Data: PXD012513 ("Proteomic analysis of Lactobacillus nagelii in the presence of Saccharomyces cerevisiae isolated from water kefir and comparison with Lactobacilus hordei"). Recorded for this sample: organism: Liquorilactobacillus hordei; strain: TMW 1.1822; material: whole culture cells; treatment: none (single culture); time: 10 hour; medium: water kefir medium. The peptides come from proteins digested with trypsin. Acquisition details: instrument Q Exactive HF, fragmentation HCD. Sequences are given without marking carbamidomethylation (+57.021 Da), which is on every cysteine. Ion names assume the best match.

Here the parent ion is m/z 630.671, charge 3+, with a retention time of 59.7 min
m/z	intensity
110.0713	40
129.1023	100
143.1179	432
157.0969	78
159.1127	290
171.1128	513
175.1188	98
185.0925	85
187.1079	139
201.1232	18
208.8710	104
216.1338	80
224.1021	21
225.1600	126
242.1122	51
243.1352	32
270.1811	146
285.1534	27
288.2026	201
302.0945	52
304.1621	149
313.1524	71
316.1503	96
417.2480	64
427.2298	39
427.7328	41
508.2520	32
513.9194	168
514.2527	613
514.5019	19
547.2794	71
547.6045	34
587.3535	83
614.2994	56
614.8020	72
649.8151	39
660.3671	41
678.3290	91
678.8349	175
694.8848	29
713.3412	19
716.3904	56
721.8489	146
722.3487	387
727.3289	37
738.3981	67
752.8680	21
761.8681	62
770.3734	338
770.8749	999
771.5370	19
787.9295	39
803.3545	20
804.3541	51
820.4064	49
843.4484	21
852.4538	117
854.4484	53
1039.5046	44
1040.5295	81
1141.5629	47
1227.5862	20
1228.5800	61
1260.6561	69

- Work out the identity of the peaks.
  - y1, 175.1188
- y2, 304.1621
- y4, 547.2794
- y5, 660.3671
- y10, 1260.6561
- y11++, 694.8848
- y12++, 738.3981
- y13++, 787.9295
- y14++, 852.4538
- b2, 187.1079
- b3, 316.1503
- y14-H2O++, 843.4484
- a2, 159.1127

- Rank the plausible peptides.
  SVEVSKPEFQVLKDER
Conf.: 99%
Other contenders: nothing close

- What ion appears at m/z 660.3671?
  The ion y5 gives the peak at m/z 660.3671; it corresponds to the last 5 residues (LKDER), charge 1+.